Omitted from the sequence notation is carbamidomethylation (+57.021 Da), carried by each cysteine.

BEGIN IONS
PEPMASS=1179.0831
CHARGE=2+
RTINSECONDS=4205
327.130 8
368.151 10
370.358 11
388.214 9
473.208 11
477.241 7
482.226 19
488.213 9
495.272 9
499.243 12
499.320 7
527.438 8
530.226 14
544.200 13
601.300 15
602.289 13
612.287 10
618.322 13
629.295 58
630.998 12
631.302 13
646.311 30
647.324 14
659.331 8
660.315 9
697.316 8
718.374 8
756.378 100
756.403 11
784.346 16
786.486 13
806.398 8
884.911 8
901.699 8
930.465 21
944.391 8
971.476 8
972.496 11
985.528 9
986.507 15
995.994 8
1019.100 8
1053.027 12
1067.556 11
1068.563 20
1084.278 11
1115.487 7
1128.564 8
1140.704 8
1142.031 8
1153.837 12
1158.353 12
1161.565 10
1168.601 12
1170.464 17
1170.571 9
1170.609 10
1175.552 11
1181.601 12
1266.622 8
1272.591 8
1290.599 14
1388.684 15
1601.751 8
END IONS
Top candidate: DNGVLFPDISMTPTIPWSPNR
Posterior probability: 90%
Modifications: none; Molecular formula: C106H161N27O32S; Monoisotopic mass: 2356.1522 Da; Mass error: -0.2 ppm; Species: Homo sapiens; Neutral mass: 2356.152 Da; Order taken from the database: D1-V4, P7-I9, S10-M11, P13-I15, W17-R21
Labelled peaks:
b4-H2O 368.151
b5-NH3 482.226
b5 499.243
a6 618.322
b6-NH3 629.295
b6 646.311
y5 659.331
y6 756.378
b9 971.476
y17++ 986.507
y9 1067.556
y10 1168.601
precursor-NH3++ 1170.571
b12-H2O 1272.591
b12 1290.599
b15 1601.751

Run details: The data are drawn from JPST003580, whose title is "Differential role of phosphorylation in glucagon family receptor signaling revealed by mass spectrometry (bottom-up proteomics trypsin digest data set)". The sample was sourced from Homo sapiens. The study asks which C-terminal tail residues of glucagon-family class B1 GPCRs (GCGR, GIPR, GLP-1R) become phosphorylated after agonist stimulation. In this bottom-up dataset, HEK293-derived cells transiently expressing FLAG-tagged GCGR or GIPR were stimulated for 10 min with 1 µM native peptide agonist or DMSO vehicle. In a further GCGR experiment, cells were treated with a biotinylated agonist or antagonist and the receptor was enriched on streptavidin. Receptors were immunoprecipitated or enriched and digested with trypsin for phosphopeptide quantification. Sample conditions: strain: FreeStyle 293-F; material: cells; treatment: vehicle (DMSO); time: 10 min. Digestion of the proteins employed trypsin.